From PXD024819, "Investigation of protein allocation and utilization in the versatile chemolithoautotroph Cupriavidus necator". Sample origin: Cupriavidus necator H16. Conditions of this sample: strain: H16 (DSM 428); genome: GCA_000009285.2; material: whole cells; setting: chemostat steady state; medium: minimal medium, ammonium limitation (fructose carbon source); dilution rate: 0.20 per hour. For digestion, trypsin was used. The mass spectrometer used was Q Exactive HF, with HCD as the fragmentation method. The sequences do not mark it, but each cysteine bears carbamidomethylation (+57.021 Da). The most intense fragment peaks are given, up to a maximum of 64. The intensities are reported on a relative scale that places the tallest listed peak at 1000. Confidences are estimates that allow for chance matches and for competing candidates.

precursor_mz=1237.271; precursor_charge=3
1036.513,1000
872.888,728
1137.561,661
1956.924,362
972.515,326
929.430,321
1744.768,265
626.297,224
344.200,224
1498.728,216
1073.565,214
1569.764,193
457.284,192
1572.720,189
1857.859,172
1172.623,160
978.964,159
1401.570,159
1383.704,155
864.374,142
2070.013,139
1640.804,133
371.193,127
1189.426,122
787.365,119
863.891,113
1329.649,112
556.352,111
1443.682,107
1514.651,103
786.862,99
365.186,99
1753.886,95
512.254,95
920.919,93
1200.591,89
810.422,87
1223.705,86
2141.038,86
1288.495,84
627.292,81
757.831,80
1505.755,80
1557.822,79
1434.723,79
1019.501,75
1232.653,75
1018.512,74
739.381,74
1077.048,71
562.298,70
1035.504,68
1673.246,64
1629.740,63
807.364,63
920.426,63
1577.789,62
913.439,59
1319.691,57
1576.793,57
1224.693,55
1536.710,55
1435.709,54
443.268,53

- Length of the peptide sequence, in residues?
  Peptide length = 33 residues.

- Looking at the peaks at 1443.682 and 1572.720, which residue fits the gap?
  The peaks are 129.038 apart, matching glutamate (E) with residue mass 129.043.

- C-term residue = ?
  Lysine, symbol K.

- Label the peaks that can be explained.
  m/z 365.19: y3+
m/z 512.25: y4+
m/z 626.30: y5+
m/z 739.38: y6+
m/z 810.42: y7+
m/z 1036.51: y9+
m/z 1137.56: y10+
m/z 1383.70: y12+
m/z 1498.73: y13+
m/z 1569.76: y14+
m/z 1640.80: y15+
m/z 1753.89: y16+
m/z 344.20: b3+
m/z 457.28: b4+
m/z 556.35: b5+
m/z 1200.59: b10+
m/z 1443.68: b12+
m/z 1572.72: b13+
m/z 786.86: b13++
m/z 1629.74: b14+
m/z 1744.77: b15+
m/z 872.89: b15++
m/z 1857.86: b16+
m/z 929.43: b16++
m/z 1956.92: b17+
m/z 978.96: b17++
m/z 2070.01: b18+
m/z 1035.50: b18++
m/z 2141.04: b19+
m/z 562.30: y5-CH4SO+
m/z 972.52: y9-CH4SO+
m/z 1018.51: y9-H2O+
m/z 1073.57: y10-CH4SO+
m/z 1319.69: y12-CH4SO+
m/z 1434.72: y13-CH4SO+
m/z 1505.76: y14-CH4SO+
m/z 1576.79: y15-CH4SO+
m/z 863.89: b15-H2O++
m/z 864.37: b15-NH3++
m/z 920.43: b16-H2O++
m/z 920.92: b16-NH3++
m/z 371.19: LAAD internal
m/z 787.37: b13++ isotope
m/z 1577.79: y15-CH4SO+ isotope

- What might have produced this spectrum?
  * MVILVDEEDRENEGDLVLAADFVTPEAINFM(+15.99)AK - 0.99

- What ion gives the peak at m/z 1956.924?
  Identity of m/z 1956.924: b17+ - the first 17 residues (MVILVDEEDRENEGDLV), charge 1+.

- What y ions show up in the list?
  y3, y4, y5, y6, y7, y9, y10, y12, y13, y14, y15 and y16.

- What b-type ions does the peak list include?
  b3, b4, b5, b10, b12, b13, b14, b15, b16, b17, b18 and b19.